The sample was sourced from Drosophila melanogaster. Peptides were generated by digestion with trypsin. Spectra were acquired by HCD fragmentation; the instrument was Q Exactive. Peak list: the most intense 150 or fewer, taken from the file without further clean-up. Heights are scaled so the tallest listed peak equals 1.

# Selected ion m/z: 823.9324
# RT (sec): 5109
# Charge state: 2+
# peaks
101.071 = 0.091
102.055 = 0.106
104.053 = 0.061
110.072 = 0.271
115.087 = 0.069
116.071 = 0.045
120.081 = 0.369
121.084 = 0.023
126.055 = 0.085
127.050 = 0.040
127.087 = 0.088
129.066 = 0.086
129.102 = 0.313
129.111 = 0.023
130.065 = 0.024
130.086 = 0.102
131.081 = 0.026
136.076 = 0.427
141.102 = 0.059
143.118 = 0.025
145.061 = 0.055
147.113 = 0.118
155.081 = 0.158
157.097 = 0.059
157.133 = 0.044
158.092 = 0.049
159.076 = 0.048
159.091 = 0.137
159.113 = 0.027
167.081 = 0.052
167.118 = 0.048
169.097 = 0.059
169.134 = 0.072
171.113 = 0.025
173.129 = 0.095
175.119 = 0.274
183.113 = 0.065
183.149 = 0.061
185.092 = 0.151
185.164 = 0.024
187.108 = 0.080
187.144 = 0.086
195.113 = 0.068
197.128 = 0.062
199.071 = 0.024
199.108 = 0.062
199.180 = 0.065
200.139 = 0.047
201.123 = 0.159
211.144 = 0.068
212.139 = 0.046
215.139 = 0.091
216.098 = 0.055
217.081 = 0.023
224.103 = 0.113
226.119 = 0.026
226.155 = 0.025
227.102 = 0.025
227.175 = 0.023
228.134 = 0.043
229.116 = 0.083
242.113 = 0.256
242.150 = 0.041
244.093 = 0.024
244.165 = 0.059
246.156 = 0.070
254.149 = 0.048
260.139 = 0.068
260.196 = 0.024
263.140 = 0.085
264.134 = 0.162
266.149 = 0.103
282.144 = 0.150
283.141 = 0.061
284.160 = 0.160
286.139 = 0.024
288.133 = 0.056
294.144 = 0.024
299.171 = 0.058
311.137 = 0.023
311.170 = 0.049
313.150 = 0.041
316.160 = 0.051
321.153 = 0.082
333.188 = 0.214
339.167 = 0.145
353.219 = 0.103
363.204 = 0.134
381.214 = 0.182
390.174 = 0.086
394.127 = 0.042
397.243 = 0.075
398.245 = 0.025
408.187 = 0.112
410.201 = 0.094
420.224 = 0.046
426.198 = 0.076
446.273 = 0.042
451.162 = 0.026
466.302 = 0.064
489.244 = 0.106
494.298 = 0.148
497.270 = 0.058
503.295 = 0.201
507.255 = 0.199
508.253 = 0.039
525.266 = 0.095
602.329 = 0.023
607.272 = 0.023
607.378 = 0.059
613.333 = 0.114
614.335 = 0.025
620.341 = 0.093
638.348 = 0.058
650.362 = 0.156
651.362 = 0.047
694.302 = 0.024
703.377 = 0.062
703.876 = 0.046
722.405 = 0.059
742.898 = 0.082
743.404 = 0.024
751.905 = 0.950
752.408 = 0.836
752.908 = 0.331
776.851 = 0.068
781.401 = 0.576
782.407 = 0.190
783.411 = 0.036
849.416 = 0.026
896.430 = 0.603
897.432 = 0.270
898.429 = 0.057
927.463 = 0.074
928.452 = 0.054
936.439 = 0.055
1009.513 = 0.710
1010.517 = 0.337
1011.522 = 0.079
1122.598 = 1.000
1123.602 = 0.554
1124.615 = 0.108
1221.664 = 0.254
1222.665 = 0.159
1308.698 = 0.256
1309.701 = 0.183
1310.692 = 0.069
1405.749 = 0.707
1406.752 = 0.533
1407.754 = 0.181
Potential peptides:
#1 SGPPSVLIDMFGISAR (firm, 99%)
Mods: none | Mass error: +0.3 ppm | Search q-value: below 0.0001 | Protein match: transketolase (Tkt, Q9VHN7) | Position in protein: 599-614 | Organism: Drosophila melanogaster | Stretches of unproven order: S1-G2
Interpreted peaks: 104.053: imm. M, 120.081: imm. F, 121.084: imm. F isotope, 127.050: b2-H2O, 127.087: GP-CO internal, 131.081: SA-CO internal, 143.118: GI-CO internal, 145.061: b2, 155.081: GP internal, 157.097: PS-CO internal, 158.092: y1-NH3, 159.076: SA internal, 159.113: SV-CO internal, 167.081: PS-H2O internal, 167.118: PP-CO internal, 169.097: SV-H2O internal, 171.113: GI internal, 173.129: IS-CO internal, 175.119: y1, 183.113: IS-H2O internal, 185.092: PS internal, 187.108: SV internal, 195.113: PP internal, 199.180: LI-CO internal, 201.123: IS internal, 224.103: b3-H2O, 227.175: LI internal, 229.116: ID internal, 242.113: b3, 246.156: y2, 264.134: PPS-H2O internal, 266.149: PSV-H2O internal, 282.144: PPS internal, 284.160: PSV internal, 311.170: a4, 316.160: y3-NH3, 321.153: b4-H2O, 333.188: y3, 339.167: b4, 381.214: PPSV internal, 397.243: PSVL internal, 398.245: PSVL internal isotope, 408.187: b5-H2O, 426.198: b5, 446.273: y4, 451.162: DMFG internal, 494.298: PPSVL internal, 497.270: a6, 503.295: y5, 507.255: b6-H2O, 525.266: b6, 602.329: y11-H2O^2+, 607.378: PPSVLI internal, 620.341: b7-H2O, 638.348: b7, 650.362: y6, 651.362: y6 isotope, 703.377: y13^2+, 703.876: y13^2+ isotope, 742.898: y14-H2O^2+, 743.404: y14-H2O^2+ isotope, 751.905: y14^2+, 752.408: y14^2+ isotope, 752.908: y14^2+ 2nd isotope, 781.401: y7, 782.407: y7 isotope, 783.411: y7 2nd isotope, 896.430: y8, 897.432: y8 isotope, 898.429: y8 2nd isotope, 1009.513: y9, 1010.517: y9 isotope, 1011.522: y9 2nd isotope, 1122.598: y10, 1123.602: y10 isotope, 1124.615: y10 2nd isotope, 1221.664: y11, 1222.665: y11 isotope, 1308.698: y12, 1309.701: y12 isotope, 1405.749: y13, 1406.752: y13 isotope, 1407.754: y13 2nd isotope